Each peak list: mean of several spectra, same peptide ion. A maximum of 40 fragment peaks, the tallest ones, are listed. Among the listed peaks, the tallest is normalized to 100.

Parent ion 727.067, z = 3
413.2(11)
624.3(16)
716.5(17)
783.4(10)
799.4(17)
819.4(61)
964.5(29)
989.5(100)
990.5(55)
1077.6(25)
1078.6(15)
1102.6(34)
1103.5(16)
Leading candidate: HLILKEDDIIGILETDDVK [probable, 90%]
Mods: none | Matched intensity: 90% | Bond coverage: 5 of 18 | Stretches of unproven order: H1-D8, L13-K19
Labelled peaks: 819.4 [y7+]; 989.5 [y9+ +GI]; 1102.6 [y10+ +I]; 964.5 [b8+]; 1077.6 [b9+ +I]; 624.3 [b11++ +IG]; 716.5 [b6-H2O+]; 990.5 [y9+ isotope]; 1078.6 [b9+ isotope]; 1103.5 [y10+ isotope]

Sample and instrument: The sample is from Zea mays. Fragmentation by HCD. MS2 resolution: low (0.5 m/z tolerance).